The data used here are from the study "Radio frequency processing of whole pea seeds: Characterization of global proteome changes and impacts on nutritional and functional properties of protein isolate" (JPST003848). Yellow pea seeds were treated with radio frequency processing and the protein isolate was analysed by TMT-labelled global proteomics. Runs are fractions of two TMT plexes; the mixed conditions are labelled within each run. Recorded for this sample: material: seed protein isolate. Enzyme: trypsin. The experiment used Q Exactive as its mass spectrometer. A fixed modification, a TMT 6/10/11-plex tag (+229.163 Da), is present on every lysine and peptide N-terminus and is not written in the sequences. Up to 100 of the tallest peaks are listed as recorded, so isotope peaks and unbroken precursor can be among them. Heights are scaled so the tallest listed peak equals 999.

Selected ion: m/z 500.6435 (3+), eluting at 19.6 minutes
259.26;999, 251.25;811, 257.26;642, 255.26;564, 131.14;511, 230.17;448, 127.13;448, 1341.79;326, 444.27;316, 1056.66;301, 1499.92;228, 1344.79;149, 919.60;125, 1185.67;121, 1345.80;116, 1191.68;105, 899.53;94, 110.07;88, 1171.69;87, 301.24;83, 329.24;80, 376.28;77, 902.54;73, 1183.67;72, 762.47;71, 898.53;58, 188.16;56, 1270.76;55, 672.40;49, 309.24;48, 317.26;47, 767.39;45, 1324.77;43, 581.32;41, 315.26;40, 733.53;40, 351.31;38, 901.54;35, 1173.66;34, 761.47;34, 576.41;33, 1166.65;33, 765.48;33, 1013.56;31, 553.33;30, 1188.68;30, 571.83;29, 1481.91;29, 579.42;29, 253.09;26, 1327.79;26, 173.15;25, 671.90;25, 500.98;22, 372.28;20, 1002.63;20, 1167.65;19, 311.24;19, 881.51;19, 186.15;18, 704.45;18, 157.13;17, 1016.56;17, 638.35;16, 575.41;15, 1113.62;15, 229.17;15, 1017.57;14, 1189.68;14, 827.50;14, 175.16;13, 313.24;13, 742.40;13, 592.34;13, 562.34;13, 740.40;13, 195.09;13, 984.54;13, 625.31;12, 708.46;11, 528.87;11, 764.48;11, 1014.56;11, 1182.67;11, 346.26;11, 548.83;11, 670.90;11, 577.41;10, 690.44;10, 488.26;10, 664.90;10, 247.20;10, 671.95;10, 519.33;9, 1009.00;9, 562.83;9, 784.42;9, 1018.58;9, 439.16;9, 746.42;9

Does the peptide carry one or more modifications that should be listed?
The answer is no.

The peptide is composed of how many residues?
A total of 7 residues.

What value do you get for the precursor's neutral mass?
Applying (m/z − 1.00728) × 3 yields 1498.909 Da.

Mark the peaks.
y1 +K = 376.28, y2 +K = 733.53, y4 +GE = 919.60, y5 +H = 1056.66, y6 +D = 1171.69, b1 +V = 329.24, b2 +D = 444.27, b3 +H = 581.32, b4 +G = 638.35, b5 +E = 767.39, b6^2 +K = 562.83, a1 = 301.24, a3 = 553.33, precursor = 1499.92, imm H = 110.07, tag ion = 230.17, reporter = 127.13, reporter = 131.14

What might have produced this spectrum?
1. VDHGEKK (very high, 99%)

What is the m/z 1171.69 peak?
The identity of the m/z 1171.69 peak is y6: the last 6 residues (DHGEKK), charge 1+.